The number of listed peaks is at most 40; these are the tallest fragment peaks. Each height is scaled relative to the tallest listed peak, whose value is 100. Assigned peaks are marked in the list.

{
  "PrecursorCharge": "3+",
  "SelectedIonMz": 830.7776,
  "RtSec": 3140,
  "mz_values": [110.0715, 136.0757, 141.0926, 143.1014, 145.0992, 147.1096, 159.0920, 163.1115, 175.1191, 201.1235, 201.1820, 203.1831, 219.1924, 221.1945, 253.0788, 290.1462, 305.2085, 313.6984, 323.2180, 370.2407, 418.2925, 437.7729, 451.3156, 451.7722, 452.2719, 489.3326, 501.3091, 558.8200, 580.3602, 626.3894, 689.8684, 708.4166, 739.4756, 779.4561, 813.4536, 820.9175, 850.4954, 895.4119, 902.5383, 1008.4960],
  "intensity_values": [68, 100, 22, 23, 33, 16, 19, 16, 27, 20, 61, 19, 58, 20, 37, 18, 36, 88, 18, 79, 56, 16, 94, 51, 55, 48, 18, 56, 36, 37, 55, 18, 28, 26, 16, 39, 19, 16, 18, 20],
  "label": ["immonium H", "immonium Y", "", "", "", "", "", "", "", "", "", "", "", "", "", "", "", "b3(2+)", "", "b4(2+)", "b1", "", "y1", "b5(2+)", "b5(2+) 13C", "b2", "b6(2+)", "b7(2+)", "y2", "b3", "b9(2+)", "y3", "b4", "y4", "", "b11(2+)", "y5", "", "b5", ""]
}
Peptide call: (itraq8)-LAHLYVDFDFDAAQEK(itraq8)
Conf.: very strong
Next best: none close
Chemical formula: C101[13C]14H172N26[15N]2O33
Calculated monoisotopic mass: 2489.3052 Da
Mass error: +2.3 ppm
Cleavages seen: 13 of 15
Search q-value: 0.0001
Protein match: Eukaryotic translation initiation factor 3 subunit E (C7M84_023789, A0A423U309)
Position in protein: 295-310
Taxon: Penaeus vannamei
Neutral mass: 2489.311 Da

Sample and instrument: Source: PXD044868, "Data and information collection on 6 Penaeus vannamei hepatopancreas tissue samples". Sample species: Penaeus vannamei. Recorded for this sample: material: hepatopancreas; treatment: white spot syndrome virus infection; time: 12 h post infection. Digestion protease: trypsin. The measurements were made on Q Exactive HF.